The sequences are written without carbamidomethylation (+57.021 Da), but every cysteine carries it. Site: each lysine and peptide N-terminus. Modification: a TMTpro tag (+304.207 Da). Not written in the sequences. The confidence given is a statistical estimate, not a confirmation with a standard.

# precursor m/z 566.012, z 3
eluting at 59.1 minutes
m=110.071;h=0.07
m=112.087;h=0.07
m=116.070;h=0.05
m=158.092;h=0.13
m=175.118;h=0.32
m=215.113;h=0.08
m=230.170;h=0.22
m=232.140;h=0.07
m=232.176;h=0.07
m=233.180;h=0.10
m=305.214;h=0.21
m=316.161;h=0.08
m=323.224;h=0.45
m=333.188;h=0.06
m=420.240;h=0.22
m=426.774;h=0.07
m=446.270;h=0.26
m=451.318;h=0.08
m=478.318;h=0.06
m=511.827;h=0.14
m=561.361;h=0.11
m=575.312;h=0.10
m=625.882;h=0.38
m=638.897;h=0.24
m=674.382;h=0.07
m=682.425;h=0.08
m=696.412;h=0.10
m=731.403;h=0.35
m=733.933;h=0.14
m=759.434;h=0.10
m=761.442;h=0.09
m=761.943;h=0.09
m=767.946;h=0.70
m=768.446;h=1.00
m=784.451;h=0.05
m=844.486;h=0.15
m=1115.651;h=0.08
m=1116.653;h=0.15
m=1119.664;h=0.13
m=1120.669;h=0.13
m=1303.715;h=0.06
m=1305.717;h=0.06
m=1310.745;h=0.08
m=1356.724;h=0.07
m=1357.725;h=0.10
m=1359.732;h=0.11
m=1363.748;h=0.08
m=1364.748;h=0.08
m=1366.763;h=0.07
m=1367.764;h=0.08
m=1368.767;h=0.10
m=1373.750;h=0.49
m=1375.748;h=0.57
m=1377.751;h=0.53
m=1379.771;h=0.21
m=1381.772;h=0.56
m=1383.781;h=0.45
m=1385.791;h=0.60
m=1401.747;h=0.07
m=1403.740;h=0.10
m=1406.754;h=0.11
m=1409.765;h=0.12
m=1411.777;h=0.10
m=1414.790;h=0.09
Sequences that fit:
1. DKIGVELTGR | almost certain, 99%
Modified residues: only the fixed ones
Molecular formula: C62[13C]14H132N16[15N]4O22
Calculated monoisotopic mass: 1695.0176 Da
Protein match: Apolipoprotein B-100 (APOB, P04114)
Organism: Homo sapiens
Measured neutral mass: 1695.014 Da
Order not shown by the fragments: none
Peak assignments:
m=110.071;h=0.07 (n/a)
m=112.087;h=0.07 (immonium R-NH3)
m=116.070;h=0.05 (n/a)
m=158.092;h=0.13 (y1-NH3)
m=175.118;h=0.32 (y1)
m=215.113;h=0.08 (y2-NH3)
m=230.170;h=0.22 (n/a)
m=232.140;h=0.07 (y2)
m=232.176;h=0.07 (n/a)
m=233.180;h=0.10 (n/a)
m=305.214;h=0.21 (tag ion)
m=316.161;h=0.08 (y3-NH3)
m=323.224;h=0.45 (n/a)
m=333.188;h=0.06 (y3)
m=420.240;h=0.22 (b1)
m=426.774;h=0.07 (b2(2+))
m=446.270;h=0.26 (y4)
m=451.318;h=0.08 (n/a)
m=478.318;h=0.06 (n/a)
m=511.827;h=0.14 (b4(2+))
m=561.361;h=0.11 (b5(2+))
m=575.312;h=0.10 (y5)
m=625.882;h=0.38 (b6(2+))
m=638.897;h=0.24 (y9(2+))
m=674.382;h=0.07 (y6)
m=682.425;h=0.08 (b7(2+))
m=696.412;h=0.10 (n/a)
m=731.403;h=0.35 (y7)
m=733.933;h=0.14 (n/a)
m=759.434;h=0.10 (n/a)
m=761.442;h=0.09 (n/a)
m=761.943;h=0.09 (n/a)
m=767.946;h=0.70 (n/a)
m=768.446;h=1.00 (n/a)
m=784.451;h=0.05 (n/a)
m=844.486;h=0.15 (y8)
m=1115.651;h=0.08 (n/a)
m=1116.653;h=0.15 (n/a)
m=1119.664;h=0.13 (n/a)
m=1120.669;h=0.13 (n/a)
m=1303.715;h=0.06 (n/a)
m=1305.717;h=0.06 (n/a)
m=1310.745;h=0.08 (n/a)
m=1356.724;h=0.07 (n/a)
m=1357.725;h=0.10 (n/a)
m=1359.732;h=0.11 (n/a)
m=1363.748;h=0.08 (n/a)
m=1364.748;h=0.08 (n/a)
m=1366.763;h=0.07 (n/a)
m=1367.764;h=0.08 (n/a)
m=1368.767;h=0.10 (n/a)
m=1373.750;h=0.49 (n/a)
m=1375.748;h=0.57 (n/a)
m=1377.751;h=0.53 (n/a)
m=1379.771;h=0.21 (n/a)
m=1381.772;h=0.56 (n/a)
m=1383.781;h=0.45 (n/a)
m=1385.791;h=0.60 (n/a)
m=1401.747;h=0.07 (n/a)
m=1403.740;h=0.10 (n/a)
m=1406.754;h=0.11 (n/a)
m=1409.765;h=0.12 (n/a)
m=1411.777;h=0.10 (n/a)
m=1414.790;h=0.09 (n/a)

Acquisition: organism=Homo sapiens. Digestion enzyme: trypsin. The instrument was Orbitrap Exploris 480, and the fragmentation method was HCD.